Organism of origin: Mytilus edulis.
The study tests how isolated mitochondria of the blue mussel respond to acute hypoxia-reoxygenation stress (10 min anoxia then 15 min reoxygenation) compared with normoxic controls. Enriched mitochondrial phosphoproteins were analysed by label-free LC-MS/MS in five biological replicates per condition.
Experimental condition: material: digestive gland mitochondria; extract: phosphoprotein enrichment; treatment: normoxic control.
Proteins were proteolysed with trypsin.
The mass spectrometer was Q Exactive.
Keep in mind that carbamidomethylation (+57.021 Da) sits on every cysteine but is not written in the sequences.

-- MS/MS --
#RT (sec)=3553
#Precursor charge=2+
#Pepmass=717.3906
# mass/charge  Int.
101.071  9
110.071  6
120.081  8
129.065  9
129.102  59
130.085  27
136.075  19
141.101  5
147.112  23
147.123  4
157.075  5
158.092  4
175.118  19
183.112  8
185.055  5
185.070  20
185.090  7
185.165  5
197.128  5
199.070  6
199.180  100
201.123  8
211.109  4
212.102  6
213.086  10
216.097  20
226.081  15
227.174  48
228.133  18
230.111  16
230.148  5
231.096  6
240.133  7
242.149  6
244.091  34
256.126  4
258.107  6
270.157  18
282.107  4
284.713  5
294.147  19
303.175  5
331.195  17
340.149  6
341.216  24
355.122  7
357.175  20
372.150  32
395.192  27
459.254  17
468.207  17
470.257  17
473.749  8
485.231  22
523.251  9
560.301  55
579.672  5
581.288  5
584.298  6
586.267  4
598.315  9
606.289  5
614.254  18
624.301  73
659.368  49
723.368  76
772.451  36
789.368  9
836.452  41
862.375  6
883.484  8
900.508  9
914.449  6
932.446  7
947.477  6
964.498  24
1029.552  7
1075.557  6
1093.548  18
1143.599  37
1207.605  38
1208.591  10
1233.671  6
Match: ILNEQIVTQTM[Oxidation]K (prob. 99%)
Molecular formula: C61H108N16O21S | Calculated mass: 1432.7596 Da | Precursor error: +4.9 ppm | Source protein: long-chain-fatty-acid--CoA ligase (MEDL_45892, A0A8S3TI71) | Location: 535-546 | Observed mass: 1432.767 Da | Residues whose order the peaks leave open: none
Peak assignments: 101.07 immonium Q, 129.10 y1-H2O, 130.09 y1-NH3, 147.11 y1, 183.11 internal VT-H2O, 199.18 a2, 201.12 internal VT, 212.10 internal TQ-H2O, 216.10 internal NE-CO, 226.08 internal NE-H2O, 227.17 b2, 228.13 internal LN, 230.11 internal TQ, 230.15 y2-CH4SO, 242.15 internal QI, 244.09 internal NE, 258.11 internal EQ, 294.15 y2, 331.20 y3-CH4SO, 341.22 b3, 357.18 internal LNE, 372.15 internal NEQ, 395.19 y3, 459.25 y4-CH4SO, 470.26 b4, 473.75 y8-H2O 2+, 485.23 internal LNEQ, 523.25 y4, 560.30 y5-CH4SO, 581.29 b5-NH3, 598.32 b5, 606.29 y5-H2O, 624.30 y5, 659.37 y6-CH4SO, 723.37 y6, 772.45 y7-CH4SO, 836.45 y7, 900.51 y8-CH4SO, 947.48 y8-NH3, 964.50 y8, 1029.55 y9-CH4SO, 1093.55 y9, 1143.60 y10-CH4SO, 1207.61 y10